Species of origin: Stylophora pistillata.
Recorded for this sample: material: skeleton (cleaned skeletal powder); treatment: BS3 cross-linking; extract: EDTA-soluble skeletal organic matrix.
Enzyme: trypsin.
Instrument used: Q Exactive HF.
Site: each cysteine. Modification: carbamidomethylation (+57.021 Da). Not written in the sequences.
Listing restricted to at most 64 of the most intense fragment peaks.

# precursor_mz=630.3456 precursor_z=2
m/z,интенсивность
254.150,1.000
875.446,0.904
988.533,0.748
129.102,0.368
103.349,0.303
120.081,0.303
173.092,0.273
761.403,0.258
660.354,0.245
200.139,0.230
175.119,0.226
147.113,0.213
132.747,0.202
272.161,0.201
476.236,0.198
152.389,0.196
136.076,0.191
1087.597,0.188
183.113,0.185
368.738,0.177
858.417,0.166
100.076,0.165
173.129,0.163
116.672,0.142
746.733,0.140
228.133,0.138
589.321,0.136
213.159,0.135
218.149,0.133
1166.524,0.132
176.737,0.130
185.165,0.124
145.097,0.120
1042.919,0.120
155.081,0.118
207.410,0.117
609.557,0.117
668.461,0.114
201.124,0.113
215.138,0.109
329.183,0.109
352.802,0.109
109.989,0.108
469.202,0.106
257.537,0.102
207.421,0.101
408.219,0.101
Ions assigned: y1 +K (147.113), y2 +A (218.149), y4 +EE (476.236), y5 +I (589.321), y6 +A (660.354), y7 +T (761.403), y8 +N (875.446), y9 +I (988.533), y10 +V (1087.597), b2 +AT (173.092), b3 +V (272.161), y1-H2O (129.102), y2-H2O (200.139), y2-NH3 (201.124), y3-H2O (329.183), y8-NH3 (858.417), b2-H2O (155.081), b3-H2O (254.150), a2 (145.097), int VI-CO (185.165), int VI (213.159), int IN (228.133)
Top candidate: ATVINTAIEEAK
Confidence: near certain
Chemical formula: C54H94N14O20; Calculated monoisotopic mass: 1258.6769 Da; Precursor mass error: -0.2 ppm; Matched intensity: 61%; Backbone bonds with an ion: 9 of 11; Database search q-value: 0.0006; Organism: Stylophora pistillata; Residues whose order the peaks leave open: A1-T2